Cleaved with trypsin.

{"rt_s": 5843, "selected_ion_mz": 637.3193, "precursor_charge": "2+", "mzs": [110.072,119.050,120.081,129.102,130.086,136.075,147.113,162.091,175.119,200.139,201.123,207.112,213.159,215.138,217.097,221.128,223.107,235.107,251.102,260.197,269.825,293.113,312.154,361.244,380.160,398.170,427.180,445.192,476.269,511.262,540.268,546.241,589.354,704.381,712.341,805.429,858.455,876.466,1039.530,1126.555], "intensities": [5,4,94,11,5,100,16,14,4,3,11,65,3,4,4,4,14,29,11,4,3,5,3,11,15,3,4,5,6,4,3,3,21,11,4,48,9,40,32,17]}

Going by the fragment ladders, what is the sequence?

Charge 2+ and m/z 637.3193 put the neutral mass of the precursor at 1272.624 Da.

y-ion ladder, read starting at the C-terminus, from H2O plus a proton (19.018):
y1 147.113: +128.095 = K
y2 260.197: +113.084 = L/I
y3 361.244: +101.047 = T
y4 476.269: +115.025 = D
y5 589.354: +113.085 = L/I
y6 704.381: +115.027 = a mass that would fit D
y7 805.429: +101.048 = T
y8 876.466: +71.037 = A
y9 1039.530: +163.064 = Y
y10 1126.555: +87.025 = S
The last y ion falls 147.08 short of MH+, which corresponds to F

Here is the b series, read from the N-terminus and starting from a proton (1.007):
b2 235.107: +234.100 = tentatively A + Y, or F + S, or H + P, order unknown
b3 398.170: +163.063 = Y

That gives FSYAT[115.027 Da]LDTLK; these steps do not settle the rest. Any L could be I.

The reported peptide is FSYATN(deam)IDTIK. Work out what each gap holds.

N(deam) accounts for the 115.027 gap (calc. 115.027).
The peptide's calculated mass is 1272.624 Da.

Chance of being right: 99%
Explained peaks: 120.081 (Imm-F); 129.102 (y1-H2O); 130.086 (y1-NH3); 136.075 (Imm-Y); 147.113 (y1); 207.112 (a2); 215.138 (internal TI); 217.097 (b2-H2O); 223.107 (internal SY-CO); 235.107 (b2); 251.102 (internal SY); 260.197 (y2); 361.244 (y3); 380.160 (b3-H2O); 398.170 (b3); 445.192 (internal TN(deam)ID); 476.269 (y4); 511.262 (y9-H2O++); 589.354 (y5); 704.381 (y6); 805.429 (y7); 858.455 (y8-H2O); 876.466 (y8); 1039.530 (y9); 1126.555 (y10)